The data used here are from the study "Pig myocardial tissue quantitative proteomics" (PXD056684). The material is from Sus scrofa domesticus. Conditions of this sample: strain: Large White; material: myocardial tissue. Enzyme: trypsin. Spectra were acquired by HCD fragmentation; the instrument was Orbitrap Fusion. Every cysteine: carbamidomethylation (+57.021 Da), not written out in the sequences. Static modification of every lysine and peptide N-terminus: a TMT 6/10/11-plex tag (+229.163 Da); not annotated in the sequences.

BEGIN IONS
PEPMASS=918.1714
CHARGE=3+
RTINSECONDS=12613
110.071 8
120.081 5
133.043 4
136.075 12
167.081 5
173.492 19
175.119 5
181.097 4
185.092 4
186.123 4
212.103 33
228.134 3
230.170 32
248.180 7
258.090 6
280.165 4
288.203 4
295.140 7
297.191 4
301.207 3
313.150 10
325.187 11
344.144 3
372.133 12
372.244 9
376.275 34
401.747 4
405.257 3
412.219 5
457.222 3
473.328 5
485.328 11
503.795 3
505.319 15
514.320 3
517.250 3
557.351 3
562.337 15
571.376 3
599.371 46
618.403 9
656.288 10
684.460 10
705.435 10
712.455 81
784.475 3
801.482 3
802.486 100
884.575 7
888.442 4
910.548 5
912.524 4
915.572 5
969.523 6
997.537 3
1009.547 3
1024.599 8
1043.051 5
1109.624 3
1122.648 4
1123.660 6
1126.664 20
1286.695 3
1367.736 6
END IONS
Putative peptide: AALNLPTNVEDVCPNIPSLEK
Certainty: 0.99
Could also be: none close
Modified residues: only the fixed ones
Elemental formula: C115[13C]8H204N28[15N]2O38S
Backbone bonds with an ion: 17 of 20
Stretches of unproven order: P6-T7, E10-D11, P14-N15
Fragment ions:
immonium C(cam) 133.043
PS-H2O internal 167.081
PS internal 185.092
PN internal 212.103
LN internal 228.134
tag ion 230.170
CP internal 258.090
PTN-H2O internal 295.140
b1+ 301.207
PTN internal 313.150
NLP internal 325.187
VED internal 344.144
CPN internal 372.133
b2+ 372.244
y1+ 376.275
y5++ 401.747
PTNV internal 412.219
b3+ 485.328
y2+ 505.319
a4+ 571.376
b4+ 599.371
y3+ 618.403
PTNVED internal 656.288
a5+ 684.460
y4+ 705.435
b5+ 712.455
y5-H2O+ 784.475
y5+ 802.486
b7+ 910.548
y6+ 915.572
b8+ 1024.599
b9+ 1123.660
y8+ 1126.664
y9+ 1286.695
b11+ 1367.736